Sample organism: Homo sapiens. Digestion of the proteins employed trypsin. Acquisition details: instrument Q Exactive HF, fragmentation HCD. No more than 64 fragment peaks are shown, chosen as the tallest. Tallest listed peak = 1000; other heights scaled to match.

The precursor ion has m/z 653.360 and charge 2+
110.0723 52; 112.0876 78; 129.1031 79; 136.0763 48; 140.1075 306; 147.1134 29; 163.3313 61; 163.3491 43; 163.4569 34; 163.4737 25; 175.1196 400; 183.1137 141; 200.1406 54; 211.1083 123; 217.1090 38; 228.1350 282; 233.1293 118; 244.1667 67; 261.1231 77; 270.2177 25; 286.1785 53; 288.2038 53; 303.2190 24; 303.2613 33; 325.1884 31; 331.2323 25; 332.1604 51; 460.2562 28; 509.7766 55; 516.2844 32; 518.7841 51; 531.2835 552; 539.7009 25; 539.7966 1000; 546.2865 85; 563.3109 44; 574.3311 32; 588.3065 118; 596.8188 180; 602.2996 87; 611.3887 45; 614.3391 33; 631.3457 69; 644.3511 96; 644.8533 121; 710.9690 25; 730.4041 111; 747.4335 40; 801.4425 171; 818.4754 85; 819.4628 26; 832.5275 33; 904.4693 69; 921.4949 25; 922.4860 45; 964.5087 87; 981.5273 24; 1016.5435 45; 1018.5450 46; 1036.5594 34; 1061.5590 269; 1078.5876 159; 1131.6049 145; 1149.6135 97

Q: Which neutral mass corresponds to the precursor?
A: 1304.705 Da, the result of (m/z minus 1.00728) times 2.

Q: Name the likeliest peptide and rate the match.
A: LNPYAK(+56.03)TMRR
Certainty: 0.90
Next best: -

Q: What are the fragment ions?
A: y(1) at 175.1196; y(4) at 563.3109; y(5) at 747.4335; y(6) at 818.4754; y(7) at 981.5273; y(8) at 1078.5876; y(8) 2+ at 539.7966; y(9) 2+ at 596.8188; b(2) at 228.1350; b(3) at 325.1884; b(9) at 1131.6049; y(4)-NH3 at 546.2865; y(5)-NH3 at 730.4041; y(6)-NH3 at 801.4425; y(7)-NH3 at 964.5087; y(8)-NH3 at 1061.5590; y(8)-NH3 2+ at 531.2835; y(9)-NH3 2+ at 588.3065; b(2)-NH3 at 211.1083; a(2) at 200.1406; prec-H2O 2+ at 644.3511; prec-NH3 2+ at 644.8533; int(PY-CO) at 233.1293; int(PY) at 261.1231; int(K(+56.03)T) at 286.1785; int(PYA) at 332.1604; int(PYAK(+56.03)) at 516.2844; R-NH3 immonium at 112.0876; Y immonium at 136.0763

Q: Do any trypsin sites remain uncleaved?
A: Yes, 1: after R9.